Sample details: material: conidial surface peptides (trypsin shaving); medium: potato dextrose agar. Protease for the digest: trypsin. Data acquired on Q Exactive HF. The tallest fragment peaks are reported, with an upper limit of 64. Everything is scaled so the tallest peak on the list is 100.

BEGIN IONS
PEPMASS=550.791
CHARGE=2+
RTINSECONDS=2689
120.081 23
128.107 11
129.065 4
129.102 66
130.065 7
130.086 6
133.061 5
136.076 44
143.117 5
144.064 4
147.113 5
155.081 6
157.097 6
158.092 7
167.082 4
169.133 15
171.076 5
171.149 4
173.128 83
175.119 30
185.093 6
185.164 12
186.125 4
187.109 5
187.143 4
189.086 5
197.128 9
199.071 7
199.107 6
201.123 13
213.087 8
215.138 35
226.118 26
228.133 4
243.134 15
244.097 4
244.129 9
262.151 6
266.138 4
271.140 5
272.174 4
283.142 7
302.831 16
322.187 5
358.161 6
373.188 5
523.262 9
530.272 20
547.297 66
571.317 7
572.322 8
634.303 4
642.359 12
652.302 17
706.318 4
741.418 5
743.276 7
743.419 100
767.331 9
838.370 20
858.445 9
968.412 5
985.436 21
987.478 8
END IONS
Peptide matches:
1. IEDPVPQFR 0.99
Chemical formula: C50H77N13O15
Intensity explained: 36%
Bond coverage: 5 of 8
Residues whose order the peaks leave open: I1-E2, P4-V5, P6-Q7
Fragment ions:
120.081  F immonium
158.092  y1-NH3
175.119  y1
215.138  a2
243.134  b2
322.187  y2
358.161  b3
373.188  internal PQF
530.272  y4-NH3
547.297  y4
743.419  y6
858.445  y7
Further peaks fit a co-eluting peptide: SIYGDKFADENFSR, 3+, precursor 550.26. Ions: b2 201.123, y2 262.151, y4 523.262, y5 652.302, y6 767.331, y7 838.370, y8 985.436